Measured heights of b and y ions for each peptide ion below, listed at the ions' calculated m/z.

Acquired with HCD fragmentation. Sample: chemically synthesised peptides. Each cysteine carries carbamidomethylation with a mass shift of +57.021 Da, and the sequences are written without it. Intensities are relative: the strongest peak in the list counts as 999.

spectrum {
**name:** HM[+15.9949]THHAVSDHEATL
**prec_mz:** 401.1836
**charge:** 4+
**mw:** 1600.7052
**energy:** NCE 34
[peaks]
132.102 : 412 (y1)
233.150 : 29 (y2)
285.102 : 124 (b2)
330.637 : 342 (b5++)
360.509 : 36 (y10+++)
366.156 : 288 (b6++)
386.149 : 52 (b3)
390.502 : 350 (b10+++)
415.690 : 95 (b7++)
433.516 : 218 (b11+++)
457.195 : 71 (b12+++)
459.206 : 176 (b8++)
516.719 : 999 (b9++)
523.208 : 309 (b4)
585.249 : 177 (b10++)
660.267 : 36 (b5)
1032.432 : 107 (b9)
}

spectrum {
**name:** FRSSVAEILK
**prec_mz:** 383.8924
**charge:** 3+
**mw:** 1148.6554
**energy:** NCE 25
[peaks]
147.113 : 246 (y1)
187.144 : 9 (y3++)
239.624 : 46 (b4++)
260.197 : 346 (y2)
287.184 : 93 (y5++)
289.158 : 13 (b5++)
304.177 : 43 (b2)
373.281 : 356 (y3)
391.209 : 42 (b3)
478.241 : 933 (b4)
501.801 : 44 (y9++)
502.324 : 538 (y4)
573.361 : 999 (y5)
577.309 : 658 (b5)
648.346 : 193 (b6)
672.429 : 27 (y6)
777.389 : 104 (b7)
890.473 : 10 (b8)
}

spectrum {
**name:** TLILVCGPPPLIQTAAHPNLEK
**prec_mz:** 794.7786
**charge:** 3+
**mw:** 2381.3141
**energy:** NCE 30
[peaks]
147.113 : 89 (y1)
215.139 : 643 (b2)
328.223 : 651 (b3)
441.307 : 298 (b4)
540.376 : 79 (b5)
600.335 : 313 (y5)
700.406 : 37 (b6)
716.401 : 112 (y13++)
737.394 : 73 (y6)
764.928 : 389 (y14++)
808.431 : 80 (y7)
813.454 : 999 (y15++)
841.965 : 542 (y16++)
879.468 : 62 (y8)
921.980 : 463 (y17++)
971.514 : 393 (y18++)
980.516 : 99 (y9)
1028.056 : 131 (y19++)
1084.598 : 47 (y20++)
1108.575 : 137 (y10)
1221.659 : 84 (y11)
1431.795 : 138 (y13)
1528.848 : 164 (y14)
}

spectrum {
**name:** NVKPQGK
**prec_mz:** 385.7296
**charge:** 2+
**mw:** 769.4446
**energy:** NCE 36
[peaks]
147.113 : 99 (y1)
204.134 : 246 (y2)
214.119 : 60 (b2)
215.126 : 21 (y4++)
279.174 : 50 (y5++)
284.166 : 9 (b5++)
328.708 : 25 (y6++)
332.193 : 157 (y3)
429.246 : 999 (y4)
557.341 : 428 (y5)
567.325 : 72 (b5)
656.409 : 57 (y6)
}

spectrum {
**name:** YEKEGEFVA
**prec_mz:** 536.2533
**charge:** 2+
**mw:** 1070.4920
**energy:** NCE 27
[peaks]
189.123 : 323 (y2)
293.113 : 197 (b2)
304.140 : 1 (b5++)
336.192 : 25 (y3)
368.661 : 23 (b6++)
421.208 : 33 (b3)
442.195 : 452 (b7++)
465.234 : 2 (y4)
491.729 : 178 (b8++)
522.256 : 5 (y5)
550.251 : 38 (b4)
607.272 : 18 (b5)
651.298 : 6 (y6)
736.315 : 163 (b6)
779.393 : 231 (y7)
883.383 : 999 (b7)
908.436 : 62 (y8)
982.452 : 63 (b8)
}

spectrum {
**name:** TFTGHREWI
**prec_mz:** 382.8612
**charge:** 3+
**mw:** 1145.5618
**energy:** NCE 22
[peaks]
132.102 : 85 (y1)
249.123 : 125 (b2)
318.181 : 30 (y2)
370.696 : 198 (y5++)
399.206 : 161 (y6++)
415.201 : 30 (b7++)
449.730 : 999 (y7++)
508.241 : 59 (b8++)
523.264 : 687 (y8++)
603.325 : 65 (y4)
740.384 : 52 (y5)
797.405 : 136 (y6)
898.453 : 31 (y7)
}

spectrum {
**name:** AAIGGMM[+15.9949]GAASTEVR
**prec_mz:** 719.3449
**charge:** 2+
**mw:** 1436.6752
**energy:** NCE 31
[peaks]
143.081 : 78 (b2)
175.119 : 178 (y1)
256.166 : 82 (b3)
274.187 : 184 (y2)
313.187 : 60 (b4)
370.208 : 46 (b5)
403.230 : 74 (y3)
469.224 : 150 (y9++)
501.249 : 49 (b6)
504.278 : 125 (y4)
534.744 : 96 (y10++)
563.255 : 41 (y11++)
591.310 : 341 (y5)
591.766 : 167 (y12++)
648.308 : 546 (y13++)
662.347 : 535 (y6)
683.826 : 32 (y14++)
705.306 : 37 (b8)
733.384 : 229 (y7)
776.343 : 29 (b9)
790.405 : 999 (y8)
847.380 : 35 (b10)
937.441 : 432 (y9)
1068.481 : 131 (y10)
1125.503 : 247 (y11)
1164.502 : 28 (b13)
1182.524 : 665 (y12)
1295.608 : 33 (y13)
}

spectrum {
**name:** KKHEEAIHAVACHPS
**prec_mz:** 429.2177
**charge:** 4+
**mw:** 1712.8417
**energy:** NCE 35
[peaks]
106.050 : 350 (y1)
129.102 : 773 (b2++)
203.103 : 999 (y2)
325.179 : 168 (b8+++)
340.162 : 123 (y3)
487.264 : 331 (b8++)
500.192 : 168 (y4)
504.589 : 386 (b13+++)
522.783 : 402 (b9++)
529.256 : 180 (y14+++)
571.229 : 411 (y5)
607.836 : 172 (b11++)
670.298 : 172 (y6)
}

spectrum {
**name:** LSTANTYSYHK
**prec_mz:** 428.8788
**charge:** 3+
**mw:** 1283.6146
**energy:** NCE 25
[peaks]
147.113 : 136 (y1)
201.123 : 300 (b2)
267.637 : 23 (y4++)
284.172 : 128 (y2)
349.169 : 35 (y5++)
399.693 : 39 (y6++)
447.235 : 90 (y3)
456.714 : 229 (y7++)
487.251 : 18 (b5)
492.233 : 348 (y8++)
534.267 : 415 (y4)
542.757 : 574 (y9++)
569.762 : 15 (b10++)
586.273 : 999 (y10++)
588.299 : 46 (b6)
697.330 : 329 (y5)
798.378 : 235 (y6)
912.421 : 412 (y7)
983.458 : 204 (y8)
}

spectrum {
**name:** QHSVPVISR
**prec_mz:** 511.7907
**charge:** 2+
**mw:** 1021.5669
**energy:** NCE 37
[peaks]
175.119 : 142 (y1)
262.151 : 54 (y2)
266.125 : 60 (b2)
286.182 : 17 (y5++)
353.157 : 29 (b3)
375.235 : 44 (y3)
447.761 : 45 (y8++)
474.303 : 37 (y4)
571.356 : 999 (y5)
670.425 : 171 (y6)
757.457 : 758 (y7)
894.516 : 7 (y8)
}

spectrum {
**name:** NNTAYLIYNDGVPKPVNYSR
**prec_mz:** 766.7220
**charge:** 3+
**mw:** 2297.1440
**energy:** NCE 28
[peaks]
175.119 : 263 (y1)
229.093 : 609 (b2)
330.141 : 111 (b3)
401.178 : 191 (b4)
480.767 : 250 (y8++)
558.812 : 146 (y10++)
616.325 : 134 (y11++)
673.347 : 300 (y12++)
735.378 : 533 (y6)
754.878 : 869 (y13++)
811.420 : 999 (y14++)
867.962 : 486 (y15++)
949.494 : 789 (y16++)
960.526 : 935 (y8)
985.013 : 583 (y17++)
1035.536 : 281 (y18++)
}